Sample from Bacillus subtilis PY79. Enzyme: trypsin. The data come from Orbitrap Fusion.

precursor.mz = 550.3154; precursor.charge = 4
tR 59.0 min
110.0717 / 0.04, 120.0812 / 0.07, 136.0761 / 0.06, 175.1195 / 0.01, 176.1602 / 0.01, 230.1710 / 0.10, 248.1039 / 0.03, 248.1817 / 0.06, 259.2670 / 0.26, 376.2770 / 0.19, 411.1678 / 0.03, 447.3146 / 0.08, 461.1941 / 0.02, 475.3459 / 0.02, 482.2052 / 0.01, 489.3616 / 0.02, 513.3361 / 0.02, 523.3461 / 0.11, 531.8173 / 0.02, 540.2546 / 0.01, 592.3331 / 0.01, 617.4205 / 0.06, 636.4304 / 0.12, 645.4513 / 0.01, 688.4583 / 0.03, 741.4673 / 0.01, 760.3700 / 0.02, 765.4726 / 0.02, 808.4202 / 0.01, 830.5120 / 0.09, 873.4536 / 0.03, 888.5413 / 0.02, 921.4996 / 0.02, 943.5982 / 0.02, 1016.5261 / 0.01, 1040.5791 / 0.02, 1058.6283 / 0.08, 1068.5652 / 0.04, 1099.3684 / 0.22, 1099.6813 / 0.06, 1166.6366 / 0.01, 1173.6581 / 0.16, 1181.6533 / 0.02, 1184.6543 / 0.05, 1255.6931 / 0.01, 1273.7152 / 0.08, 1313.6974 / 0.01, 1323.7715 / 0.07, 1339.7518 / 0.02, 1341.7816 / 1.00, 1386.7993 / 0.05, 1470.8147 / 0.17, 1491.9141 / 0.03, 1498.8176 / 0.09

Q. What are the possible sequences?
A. (+229.16)-K(+229.16)QDIDDM(+15.99)IELFK(+229.16) - 99%

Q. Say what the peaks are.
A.
ion	m/z
y1	376.28
b6	1173.66
y3	636.43
y2	523.35
tag ion	230.17
b9-CH4SO	1498.82
b3	830.51
b5	1058.63
imm. F	120.08
y4	765.47
b4	943.60